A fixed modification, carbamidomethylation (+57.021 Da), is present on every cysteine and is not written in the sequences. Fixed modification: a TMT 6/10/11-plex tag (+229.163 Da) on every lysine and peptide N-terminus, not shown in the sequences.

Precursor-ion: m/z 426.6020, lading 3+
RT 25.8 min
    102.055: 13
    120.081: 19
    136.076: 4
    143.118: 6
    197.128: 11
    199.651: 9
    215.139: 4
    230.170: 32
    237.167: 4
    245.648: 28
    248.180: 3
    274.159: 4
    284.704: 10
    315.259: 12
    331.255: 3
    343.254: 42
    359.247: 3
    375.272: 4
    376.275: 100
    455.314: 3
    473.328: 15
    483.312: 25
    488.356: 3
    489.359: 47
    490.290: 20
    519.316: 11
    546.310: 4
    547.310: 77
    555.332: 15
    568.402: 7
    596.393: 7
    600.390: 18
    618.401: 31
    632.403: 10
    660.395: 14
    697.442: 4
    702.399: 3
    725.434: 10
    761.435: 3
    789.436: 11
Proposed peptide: LM[Oxidation]GLEIK, confident, 99%
Modified residues: oxidation on M2 | Formula: C52[13C]8H106N10[15N]2O15S | Precursor error: +0.9 ppm | Explained intensity: 74% | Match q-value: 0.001 | Species: Gallus gallus | Precursor neutral mass: 1276.784 Da
Peaks accounted for: 376.275 -> y1, 547.310 -> b3, 489.359 -> y2, 343.254 -> b1, 230.170 -> whole tag, 618.401 -> y3, 483.312 -> b3-CH4SO, 490.290 -> b2, 600.390 -> y3-H2O, 660.395 -> b4, 102.055 -> immonium E, 315.259 -> a1, 519.316 -> a3, 789.436 -> b5, 725.434 -> b5-CH4SO, 632.403 -> a4, 596.393 -> b4-CH4SO, 359.247 -> y1-NH3

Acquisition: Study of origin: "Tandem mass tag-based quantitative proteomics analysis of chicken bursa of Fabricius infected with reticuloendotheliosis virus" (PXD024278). organism=Gallus gallus. The study examines how reticuloendotheliosis virus infection changes the proteome of the chicken bursa of Fabricius over time. Uninfected control chickens were compared with chickens 7, 14, 21 and 28 days after intraperitoneal infection, three chickens per group, using TMT labelling with all groups pooled in each multiplexed set. Recorded for this sample: strain: specific-pathogen-free chicken; material: bursa of Fabricius; fraction: 8. Proteins were subjected to digestion with trypsin. Spectra were recorded on Q Exactive Plus using HCD fragmentation.